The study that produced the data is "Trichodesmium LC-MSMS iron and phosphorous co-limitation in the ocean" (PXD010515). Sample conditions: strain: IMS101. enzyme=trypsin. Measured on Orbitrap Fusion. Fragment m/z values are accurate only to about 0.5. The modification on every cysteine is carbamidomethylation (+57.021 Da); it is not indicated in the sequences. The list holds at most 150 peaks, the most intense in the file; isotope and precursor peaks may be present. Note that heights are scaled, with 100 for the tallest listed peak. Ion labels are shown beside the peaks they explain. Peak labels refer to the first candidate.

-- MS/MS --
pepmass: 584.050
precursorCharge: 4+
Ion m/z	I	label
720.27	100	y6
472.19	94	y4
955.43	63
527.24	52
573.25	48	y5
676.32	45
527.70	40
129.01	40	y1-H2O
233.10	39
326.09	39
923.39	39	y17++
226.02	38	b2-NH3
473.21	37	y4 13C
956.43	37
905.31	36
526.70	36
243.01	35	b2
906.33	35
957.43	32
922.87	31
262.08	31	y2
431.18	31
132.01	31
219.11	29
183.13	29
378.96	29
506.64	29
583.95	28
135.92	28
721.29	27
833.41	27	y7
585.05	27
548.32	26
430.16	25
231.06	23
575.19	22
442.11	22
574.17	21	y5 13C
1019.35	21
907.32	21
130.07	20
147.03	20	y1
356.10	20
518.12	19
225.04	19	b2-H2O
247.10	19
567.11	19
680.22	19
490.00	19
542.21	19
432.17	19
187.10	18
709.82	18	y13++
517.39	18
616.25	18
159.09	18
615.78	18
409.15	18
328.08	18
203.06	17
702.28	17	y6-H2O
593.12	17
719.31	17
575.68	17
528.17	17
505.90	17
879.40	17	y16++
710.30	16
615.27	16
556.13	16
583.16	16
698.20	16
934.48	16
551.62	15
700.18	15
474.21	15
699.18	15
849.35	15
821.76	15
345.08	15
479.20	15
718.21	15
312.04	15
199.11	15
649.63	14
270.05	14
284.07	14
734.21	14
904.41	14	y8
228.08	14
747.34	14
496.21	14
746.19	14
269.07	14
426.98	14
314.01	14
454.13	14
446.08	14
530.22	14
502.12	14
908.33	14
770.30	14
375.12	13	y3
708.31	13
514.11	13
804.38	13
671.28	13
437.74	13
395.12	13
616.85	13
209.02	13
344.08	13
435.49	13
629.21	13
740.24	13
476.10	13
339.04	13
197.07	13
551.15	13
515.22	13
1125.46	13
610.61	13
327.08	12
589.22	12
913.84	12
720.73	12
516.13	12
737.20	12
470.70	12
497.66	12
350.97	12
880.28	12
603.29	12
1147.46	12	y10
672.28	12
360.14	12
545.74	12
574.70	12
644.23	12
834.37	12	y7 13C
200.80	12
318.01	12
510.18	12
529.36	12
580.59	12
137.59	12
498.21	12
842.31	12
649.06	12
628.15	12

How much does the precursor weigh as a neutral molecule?
2332.171 Da = 4 × (m/z − 1.00728).

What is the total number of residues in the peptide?
21 amino acid residues.

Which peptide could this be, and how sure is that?
NQFVSDSHSALKDAIFTPLDK - 0.99

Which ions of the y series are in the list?
y1, y2, y3, y4, y5, y6, y7, y8, y10, y13, y16 and y17.

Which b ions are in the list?
b2.

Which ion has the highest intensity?
The ion observed at m/z 720.27 is y6. It represents the last 6 residues (FTPLDK), charge 1+.